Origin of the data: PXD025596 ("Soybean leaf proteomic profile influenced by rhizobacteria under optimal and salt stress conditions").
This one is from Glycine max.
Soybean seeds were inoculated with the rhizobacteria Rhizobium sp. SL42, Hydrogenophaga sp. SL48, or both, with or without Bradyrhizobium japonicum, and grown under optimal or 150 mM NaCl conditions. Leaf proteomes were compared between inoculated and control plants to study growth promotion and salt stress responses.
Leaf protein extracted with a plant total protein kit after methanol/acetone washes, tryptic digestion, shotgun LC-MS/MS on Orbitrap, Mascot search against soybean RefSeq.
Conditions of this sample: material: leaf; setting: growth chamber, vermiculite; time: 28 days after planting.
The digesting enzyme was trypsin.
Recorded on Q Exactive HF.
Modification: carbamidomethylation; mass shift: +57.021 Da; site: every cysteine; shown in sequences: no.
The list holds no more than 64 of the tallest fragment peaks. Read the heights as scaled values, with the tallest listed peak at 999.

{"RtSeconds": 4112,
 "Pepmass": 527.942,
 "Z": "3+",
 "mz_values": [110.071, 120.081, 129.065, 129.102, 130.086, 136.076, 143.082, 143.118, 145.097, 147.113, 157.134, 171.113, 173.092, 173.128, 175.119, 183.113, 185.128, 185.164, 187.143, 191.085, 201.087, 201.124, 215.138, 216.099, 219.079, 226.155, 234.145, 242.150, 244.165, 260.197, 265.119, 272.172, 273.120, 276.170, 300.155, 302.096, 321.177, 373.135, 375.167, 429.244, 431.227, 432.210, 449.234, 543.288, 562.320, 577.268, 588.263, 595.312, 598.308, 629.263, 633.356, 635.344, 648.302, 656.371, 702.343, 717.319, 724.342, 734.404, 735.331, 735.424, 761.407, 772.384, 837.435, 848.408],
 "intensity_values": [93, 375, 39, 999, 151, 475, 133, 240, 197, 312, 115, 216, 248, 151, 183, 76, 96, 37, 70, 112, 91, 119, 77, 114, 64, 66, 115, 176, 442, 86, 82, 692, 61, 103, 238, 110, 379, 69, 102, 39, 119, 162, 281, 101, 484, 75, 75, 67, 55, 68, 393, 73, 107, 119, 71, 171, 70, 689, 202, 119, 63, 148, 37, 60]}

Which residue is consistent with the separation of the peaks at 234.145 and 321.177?
Subtraction gives 87.032, which matches the residue mass of serine (S) (87.032).

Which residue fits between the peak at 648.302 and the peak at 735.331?
The gap is 87.029, which matches serine (S), residue mass 87.032.

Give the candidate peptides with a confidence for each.
FKDGEASITALQSSK
Reliability: firm, 99%

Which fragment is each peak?
* 120.081 = immonium F
* 129.102 = y1-H2O
* 130.086 = y1-NH3
* 147.113 = y1
* 216.099 = b4-NH3++
* 234.145 = y2
* 276.170 = b2
* 302.096 = int. DGE
* 321.177 = y3
* 373.135 = int. DGEA
* 431.227 = y4-H2O
* 432.210 = y4-NH3
* 449.234 = y4
* 562.320 = y5
* 633.356 = y6
* 648.302 = b6
* 717.319 = b7-H2O
* 734.404 = y7
* 735.331 = b7
* 848.408 = b8

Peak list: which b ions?
b2, b6, b7 and b8.

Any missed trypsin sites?
Uncut after K2; total 1.